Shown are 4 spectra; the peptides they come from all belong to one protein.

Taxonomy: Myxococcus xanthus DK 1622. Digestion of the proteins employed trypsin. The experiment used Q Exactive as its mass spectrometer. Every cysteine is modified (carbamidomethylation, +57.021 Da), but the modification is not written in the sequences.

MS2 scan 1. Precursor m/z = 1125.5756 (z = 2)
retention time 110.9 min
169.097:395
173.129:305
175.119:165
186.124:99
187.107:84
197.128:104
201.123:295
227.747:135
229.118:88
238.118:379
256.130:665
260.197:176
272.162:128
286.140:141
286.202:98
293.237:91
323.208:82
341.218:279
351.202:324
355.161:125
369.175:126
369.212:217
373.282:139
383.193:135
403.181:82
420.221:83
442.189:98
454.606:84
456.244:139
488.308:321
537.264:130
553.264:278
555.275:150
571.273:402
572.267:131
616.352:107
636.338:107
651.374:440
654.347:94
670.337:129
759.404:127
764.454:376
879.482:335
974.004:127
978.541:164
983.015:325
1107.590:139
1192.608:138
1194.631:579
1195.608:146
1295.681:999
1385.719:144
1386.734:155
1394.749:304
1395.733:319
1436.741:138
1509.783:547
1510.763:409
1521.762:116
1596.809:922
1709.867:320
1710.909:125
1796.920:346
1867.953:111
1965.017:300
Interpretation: ADVPASLSDVTSEVDIYN(deam)LLK - 99%
Ions assigned:
| m/z | ion |
|---|---|
| 169.097 | int(PA) |
| 173.129 | int(SL-CO) |
| 197.128 | int(VP) |
| 201.123 | int(SL) |
| 229.118 | int(EV) |
| 238.118 | int(PAS-H2O) |
| 256.130 | int(PAS) |
| 260.197 | y2 |
| 272.162 | int(ASL) |
| 286.140 | b3 |
| 369.212 | int(PASL) |
| 373.282 | y3 |
| 383.193 | b4 |
| 403.181 | int(SLSD) |
| 456.244 | int(PASLS) |
| 488.308 | y4 |
| 571.273 | int(PASLSD) |
| 636.338 | b7-H2O |
| 651.374 | y5 |
| 654.347 | b7 |
| 764.454 | y6 |
| 879.482 | y7 |
| 974.004 | y18-H2O^2 |
| 978.541 | y8 |
| 983.015 | y18^2 |
| 1107.590 | y9 |
| 1194.631 | y10 |
| 1295.681 | y11 |
| 1394.749 | y12 |
| 1509.783 | y13 |
| 1596.809 | y14 |
| 1709.867 | y15 |
| 1796.920 | y16 |
| 1867.953 | y17 |
| 1965.017 | y18 |

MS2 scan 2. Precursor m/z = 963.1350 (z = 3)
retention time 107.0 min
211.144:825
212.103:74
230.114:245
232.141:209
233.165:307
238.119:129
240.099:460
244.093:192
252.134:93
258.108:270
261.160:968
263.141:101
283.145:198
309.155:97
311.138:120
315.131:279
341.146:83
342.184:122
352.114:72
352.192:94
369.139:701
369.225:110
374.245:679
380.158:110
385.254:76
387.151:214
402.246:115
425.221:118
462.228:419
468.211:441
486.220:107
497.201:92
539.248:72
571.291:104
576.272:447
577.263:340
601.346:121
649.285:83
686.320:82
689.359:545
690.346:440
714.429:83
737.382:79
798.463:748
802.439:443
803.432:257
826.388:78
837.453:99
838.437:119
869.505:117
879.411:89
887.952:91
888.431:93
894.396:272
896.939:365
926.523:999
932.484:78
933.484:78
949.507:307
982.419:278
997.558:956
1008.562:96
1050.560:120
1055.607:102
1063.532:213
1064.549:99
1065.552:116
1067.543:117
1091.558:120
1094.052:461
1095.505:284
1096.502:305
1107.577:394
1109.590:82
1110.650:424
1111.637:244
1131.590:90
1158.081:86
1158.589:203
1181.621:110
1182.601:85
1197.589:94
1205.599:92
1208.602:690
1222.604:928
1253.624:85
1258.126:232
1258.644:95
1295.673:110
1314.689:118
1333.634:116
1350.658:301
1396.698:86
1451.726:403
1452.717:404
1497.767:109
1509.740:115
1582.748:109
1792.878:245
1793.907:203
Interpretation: EQEVYFGEIPLMTQN(deam)GTFIINGTER - 99%
Ions assigned:
| m/z | ion |
|---|---|
| 230.114 | a2 |
| 240.099 | b2-H2O |
| 258.108 | b2 |
| 342.184 | int(PLM) |
| 369.139 | b3-H2O |
| 374.245 | int(FII) |
| 387.151 | b3 |
| 462.228 | y4 |
| 468.211 | b4-H2O |
| 486.220 | b4 |
| 497.201 | int(YFGE) |
| 539.248 | int(EVYF) |
| 571.291 | int(PLMTQ) |
| 576.272 | y5 |
| 649.285 | b5 |
| 686.320 | int(PLMTQN(deam)) |
| 689.359 | y6 |
| 802.439 | y7 |
| 887.952 | y16-H2O^2 |
| 888.431 | y16-NH3^2 |
| 896.939 | y16^2 |
| 932.484 | y8-NH3 |
| 933.484 | y8-NH3 isotope |
| 949.507 | y8 |
| 982.419 | b8 |
| 1050.560 | y9 |
| 1095.505 | b9 |
| 1096.502 | b9 isotope |
| 1107.577 | y10 |
| 1205.599 | y11-NH3 |
| 1222.604 | y11 |
| 1333.634 | y12-NH3 |
| 1350.658 | y12 |
| 1451.726 | y13 |
| 1452.717 | y13 isotope |
| 1582.748 | y14 |
| 1792.878 | y16 |

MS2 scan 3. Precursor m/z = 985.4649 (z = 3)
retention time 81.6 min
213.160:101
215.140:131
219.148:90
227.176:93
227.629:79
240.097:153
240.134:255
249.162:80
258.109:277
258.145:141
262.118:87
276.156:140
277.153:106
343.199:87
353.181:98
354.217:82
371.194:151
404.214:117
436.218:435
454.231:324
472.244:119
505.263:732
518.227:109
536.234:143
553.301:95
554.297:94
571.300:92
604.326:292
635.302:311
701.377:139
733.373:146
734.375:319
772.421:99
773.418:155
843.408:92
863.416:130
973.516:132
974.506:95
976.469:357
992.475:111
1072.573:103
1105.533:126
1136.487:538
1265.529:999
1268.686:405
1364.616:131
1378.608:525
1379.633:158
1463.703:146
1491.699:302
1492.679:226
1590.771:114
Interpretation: VSAYDVVEETN(deam)GVVLLECNEEVTQEK - 90%
Ions assigned:
| m/z | ion |
|---|---|
| 213.160 | int(VL) |
| 227.176 | int(LL) |
| 240.097 | int(QE-H2O) |
| 240.134 | b3-H2O |
| 258.109 | int(QE) |
| 258.145 | b3 |
| 276.156 | y2 |
| 371.194 | int(N(deam)GVV) |
| 404.214 | y3 |
| 505.263 | y4 |
| 518.227 | b5-H2O |
| 536.234 | b5 |
| 604.326 | y5 |
| 635.302 | b6 |
| 733.373 | y6 |
| 734.375 | b7 |
| 863.416 | b8 |
| 976.469 | y8 |
| 992.475 | b9 |
| 1136.487 | y9 |
| 1364.616 | b13 |
| 1378.608 | y11 |
| 1463.703 | b14 |
| 1491.699 | y12 |
| 1590.771 | y13 |

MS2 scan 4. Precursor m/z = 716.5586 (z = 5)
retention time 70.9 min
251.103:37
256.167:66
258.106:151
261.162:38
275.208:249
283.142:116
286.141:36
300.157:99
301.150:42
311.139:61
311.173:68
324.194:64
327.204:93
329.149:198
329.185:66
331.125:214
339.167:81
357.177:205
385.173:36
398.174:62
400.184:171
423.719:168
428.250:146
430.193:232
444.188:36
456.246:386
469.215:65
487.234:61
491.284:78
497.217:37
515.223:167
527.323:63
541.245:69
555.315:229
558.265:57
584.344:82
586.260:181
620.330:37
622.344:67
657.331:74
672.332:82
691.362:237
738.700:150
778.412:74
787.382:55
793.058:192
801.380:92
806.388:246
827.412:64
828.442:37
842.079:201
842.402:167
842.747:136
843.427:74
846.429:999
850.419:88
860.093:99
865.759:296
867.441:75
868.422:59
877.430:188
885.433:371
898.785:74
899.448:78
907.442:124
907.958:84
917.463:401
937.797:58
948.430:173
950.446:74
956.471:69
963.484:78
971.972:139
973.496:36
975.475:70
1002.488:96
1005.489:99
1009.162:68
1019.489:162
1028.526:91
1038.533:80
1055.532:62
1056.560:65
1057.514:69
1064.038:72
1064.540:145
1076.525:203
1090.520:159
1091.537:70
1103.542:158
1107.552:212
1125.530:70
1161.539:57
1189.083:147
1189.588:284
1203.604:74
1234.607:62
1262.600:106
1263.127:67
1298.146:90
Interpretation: VEAGVVTNDVAFYSALEEEKHTIAQAN(deam)AETDKK - 99%
Ions assigned:
| m/z | ion |
|---|---|
| 251.103 | int(YS) |
| 256.167 | int(GVV) |
| 275.208 | y2 |
| 283.142 | int(FY-CO) |
| 286.141 | int(DVA) |
| 300.157 | b3 |
| 311.139 | int(FY) |
| 327.204 | int(AGVV) |
| 329.149 | int(NDV) |
| 329.185 | a4 |
| 331.125 | int(TND) |
| 339.167 | b4-H2O |
| 357.177 | b4 |
| 398.174 | int(FYS) |
| 400.184 | int(NDVA) |
| 428.250 | a5 |
| 430.193 | int(VTND) |
| 456.246 | b5 |
| 491.284 | y4 |
| 527.323 | a6 |
| 555.315 | b6 |
| 620.330 | y5 |
| 691.362 | y6 |
| 738.700 | y20^3 |
| 778.412 | y14^2 |
| 793.058 | y21^3 |
| 806.388 | y7 |
| 842.079 | y22^3 |
| 865.759 | y23^3 |
| 877.430 | y8 |
| 885.433 | b9 |
| 898.785 | y24^3 |
| 907.442 | y16^2 |
| 963.484 | b27^3 |
| 971.972 | y17^2 |
| 1005.489 | y9 |
| 1028.526 | y18^2 |
| 1055.532 | b11 |
| 1064.038 | y19^2 |
| 1064.540 | y19^2 isotope |
| 1076.525 | y10 |
| 1107.552 | y20^2 |
| 1189.083 | y21^2 |
| 1189.588 | y21^2 isotope |
| 1262.600 | y22^2 |
| 1298.146 | y23^2 |

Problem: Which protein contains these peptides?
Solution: DNA-directed RNA polymerase subunit beta (rpoB, Q1D7U3).

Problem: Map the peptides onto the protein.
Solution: EQEVYFGEIPLMTQNGTFIINGTER (125-149), VSAYDVVEETNGVVLLECNEEVTQEK (318-343), VEAGVVTNDVAFYSALEEEKHTIAQANAETDKK (616-648), ADVPASLSDVTSEVDIYNLLK (758-778).

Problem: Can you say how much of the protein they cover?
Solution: Sequence coverage is 7% (105 of 1408 residues).